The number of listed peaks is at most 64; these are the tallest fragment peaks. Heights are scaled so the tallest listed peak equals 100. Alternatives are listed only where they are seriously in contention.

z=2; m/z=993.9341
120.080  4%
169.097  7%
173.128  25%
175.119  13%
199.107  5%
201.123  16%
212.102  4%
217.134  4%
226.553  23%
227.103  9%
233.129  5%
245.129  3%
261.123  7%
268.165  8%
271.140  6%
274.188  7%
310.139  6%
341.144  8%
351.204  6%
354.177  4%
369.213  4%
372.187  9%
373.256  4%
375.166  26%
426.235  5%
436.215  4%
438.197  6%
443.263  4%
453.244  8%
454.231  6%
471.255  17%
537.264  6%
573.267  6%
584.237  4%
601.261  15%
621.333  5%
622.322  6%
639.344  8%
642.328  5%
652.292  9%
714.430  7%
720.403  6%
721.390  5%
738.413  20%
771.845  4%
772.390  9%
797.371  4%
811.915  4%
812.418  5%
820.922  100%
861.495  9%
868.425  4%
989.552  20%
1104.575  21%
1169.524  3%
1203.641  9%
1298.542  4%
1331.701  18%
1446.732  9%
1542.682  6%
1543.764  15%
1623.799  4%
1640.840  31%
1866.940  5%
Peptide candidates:
- SIEDPFEQEDWDSYVK | moderate, 65%
Neutral mass: 1985.854 Da
Labelled peaks:
797.371: y6
1169.524: y9 +QED
1298.542: y10 +E
1542.682: y12 +PF
771.845: y12++
201.123: b2 +SI
173.128: a2
120.080: immonium F

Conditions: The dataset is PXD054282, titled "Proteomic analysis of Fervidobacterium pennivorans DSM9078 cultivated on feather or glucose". The sample was prepared from Fervidobacterium pennivorans DSM 9078. Digestion of the proteins employed trypsin. Spectra were acquired on Orbitrap Exploris 480.